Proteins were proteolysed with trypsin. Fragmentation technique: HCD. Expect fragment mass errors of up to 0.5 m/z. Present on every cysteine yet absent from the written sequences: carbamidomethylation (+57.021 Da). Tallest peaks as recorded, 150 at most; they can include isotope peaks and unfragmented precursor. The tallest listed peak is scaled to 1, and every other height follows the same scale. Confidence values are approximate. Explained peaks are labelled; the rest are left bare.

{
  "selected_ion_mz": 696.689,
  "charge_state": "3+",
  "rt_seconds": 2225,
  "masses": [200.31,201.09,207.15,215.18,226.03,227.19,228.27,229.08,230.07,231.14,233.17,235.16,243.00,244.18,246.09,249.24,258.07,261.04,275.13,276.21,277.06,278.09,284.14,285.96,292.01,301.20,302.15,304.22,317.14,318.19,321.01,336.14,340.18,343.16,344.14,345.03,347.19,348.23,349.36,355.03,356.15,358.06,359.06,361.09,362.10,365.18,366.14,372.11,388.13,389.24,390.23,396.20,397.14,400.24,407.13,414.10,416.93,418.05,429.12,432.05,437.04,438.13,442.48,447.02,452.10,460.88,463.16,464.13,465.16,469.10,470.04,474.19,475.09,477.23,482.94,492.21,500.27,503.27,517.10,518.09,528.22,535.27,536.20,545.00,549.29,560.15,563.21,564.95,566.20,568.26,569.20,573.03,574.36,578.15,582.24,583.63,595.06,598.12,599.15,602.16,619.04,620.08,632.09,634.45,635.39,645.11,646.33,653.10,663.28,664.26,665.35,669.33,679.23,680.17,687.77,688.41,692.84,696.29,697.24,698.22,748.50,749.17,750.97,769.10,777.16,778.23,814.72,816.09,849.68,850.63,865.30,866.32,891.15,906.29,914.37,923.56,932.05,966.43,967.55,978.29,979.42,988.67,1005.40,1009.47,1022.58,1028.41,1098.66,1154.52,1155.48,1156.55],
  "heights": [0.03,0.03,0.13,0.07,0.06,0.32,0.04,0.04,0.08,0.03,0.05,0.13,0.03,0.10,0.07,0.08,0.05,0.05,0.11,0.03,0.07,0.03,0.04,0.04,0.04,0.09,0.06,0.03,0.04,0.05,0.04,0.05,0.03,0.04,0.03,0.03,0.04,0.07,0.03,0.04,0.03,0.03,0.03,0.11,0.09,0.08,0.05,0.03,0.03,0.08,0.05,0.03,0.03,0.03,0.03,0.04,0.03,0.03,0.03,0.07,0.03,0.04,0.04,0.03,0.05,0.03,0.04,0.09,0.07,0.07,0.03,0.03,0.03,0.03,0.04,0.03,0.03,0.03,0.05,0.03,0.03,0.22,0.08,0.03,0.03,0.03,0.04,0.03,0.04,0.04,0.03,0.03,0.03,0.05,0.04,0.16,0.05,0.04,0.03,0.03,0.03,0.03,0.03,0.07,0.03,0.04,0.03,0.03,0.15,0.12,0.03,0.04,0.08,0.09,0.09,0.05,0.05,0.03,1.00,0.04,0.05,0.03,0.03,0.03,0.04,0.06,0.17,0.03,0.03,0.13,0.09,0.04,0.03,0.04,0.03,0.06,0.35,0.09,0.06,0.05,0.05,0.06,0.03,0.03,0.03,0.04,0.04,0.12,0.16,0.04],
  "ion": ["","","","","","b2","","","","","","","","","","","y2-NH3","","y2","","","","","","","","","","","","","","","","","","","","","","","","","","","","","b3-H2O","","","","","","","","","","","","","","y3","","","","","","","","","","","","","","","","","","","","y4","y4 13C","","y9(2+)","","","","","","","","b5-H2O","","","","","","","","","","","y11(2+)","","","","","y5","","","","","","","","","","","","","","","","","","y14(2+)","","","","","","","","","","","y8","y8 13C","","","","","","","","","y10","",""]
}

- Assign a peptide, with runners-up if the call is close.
  ILYAMNDLGMTSDKPYKK
Est. probability: 0.99

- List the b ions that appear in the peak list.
  b2.

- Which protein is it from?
  DNA gyrase subunit A (gyrA, P05653), residues 49 to 66.